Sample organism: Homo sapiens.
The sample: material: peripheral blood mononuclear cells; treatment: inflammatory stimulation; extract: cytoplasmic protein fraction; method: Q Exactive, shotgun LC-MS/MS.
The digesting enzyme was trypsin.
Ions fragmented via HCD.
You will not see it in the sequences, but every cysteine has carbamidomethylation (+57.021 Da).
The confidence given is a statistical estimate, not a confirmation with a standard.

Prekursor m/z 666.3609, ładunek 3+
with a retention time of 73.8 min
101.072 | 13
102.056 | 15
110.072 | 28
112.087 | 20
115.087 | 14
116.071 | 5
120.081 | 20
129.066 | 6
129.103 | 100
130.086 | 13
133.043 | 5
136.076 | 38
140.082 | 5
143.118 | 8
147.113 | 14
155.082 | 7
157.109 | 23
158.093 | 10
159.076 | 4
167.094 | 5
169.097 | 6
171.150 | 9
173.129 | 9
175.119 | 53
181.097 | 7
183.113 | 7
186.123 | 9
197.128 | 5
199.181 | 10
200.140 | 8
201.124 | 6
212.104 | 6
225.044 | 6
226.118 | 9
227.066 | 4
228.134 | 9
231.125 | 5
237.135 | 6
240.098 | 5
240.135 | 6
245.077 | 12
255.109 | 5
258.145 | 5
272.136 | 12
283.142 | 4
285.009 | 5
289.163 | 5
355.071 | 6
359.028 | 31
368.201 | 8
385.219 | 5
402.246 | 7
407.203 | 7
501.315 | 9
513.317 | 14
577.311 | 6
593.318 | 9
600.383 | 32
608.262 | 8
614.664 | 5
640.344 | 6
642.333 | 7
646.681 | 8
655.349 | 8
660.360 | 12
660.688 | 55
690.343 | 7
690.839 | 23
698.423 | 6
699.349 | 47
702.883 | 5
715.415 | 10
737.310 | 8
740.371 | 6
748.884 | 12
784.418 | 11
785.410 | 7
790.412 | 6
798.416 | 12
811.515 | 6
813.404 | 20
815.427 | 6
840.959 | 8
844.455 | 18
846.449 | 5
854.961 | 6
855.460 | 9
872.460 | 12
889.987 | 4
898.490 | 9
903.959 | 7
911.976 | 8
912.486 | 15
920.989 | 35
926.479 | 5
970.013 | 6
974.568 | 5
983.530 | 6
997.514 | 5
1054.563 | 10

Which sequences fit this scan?
RPGGPQYGIAREDVVLNR
Confidence: very high

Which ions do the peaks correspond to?
175.119 = y1 +R | 289.163 = y2 +N | 402.246 = y3 +L | 501.315 = y4 +V | 600.383 = y5 +V | 715.415 = y6 +D | 844.455 = y7 +E | 702.883 = y12++ | 815.427 = y14++ +PQ | 872.460 = y16++ +GG | 920.989 = y17++ +P | 368.201 = b4 | 593.318 = b6 +PQ | 813.404 = b8 +YG | 407.203 = b8++ | 926.479 = b9 +I | 997.514 = b10 +A | 577.311 = b11++ +R | 699.349 = b13++ +ED | 748.884 = b14++ +V | 798.416 = b15++ +V | 854.961 = b16++ +L | 911.976 = b17++ +N | 157.109 = y1-H2O | 158.093 = y1-NH3 | 272.136 = y2-NH3 | 385.219 = y3-NH3 | 983.530 = y8-NH3 | 1054.563 = y9-NH3 | 912.486 = y17-NH3++ | 237.135 = b2-NH3 | 690.343 = b13-H2O++ | 690.839 = b13-NH3++ | 740.371 = b14-NH3++ | 846.449 = b16-NH3++ | 785.410 = a8 | 898.490 = a9 | 660.360 = p-H2O+++ | 660.688 = p-NH3+++ | 155.082 = int PG | 200.140 = int LN-CO | 212.104 = int PGG | 226.118 = int PQ | 227.066 = int ED-H2O | 228.134 = int LN | 245.077 = int ED | 283.142 = int GPQ | 101.072 = immonium Q | 102.056 = immonium E | 112.087 = immonium R-NH3 | 136.076 = immonium Y | 855.460 = b16++ isotope

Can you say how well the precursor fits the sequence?
The theoretical m/z is 666.3607, which gives an error of +0.3 ppm.

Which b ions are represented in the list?
b4, b6, b8, b9, b10, b11, b13, b14, b15, b16 and b17.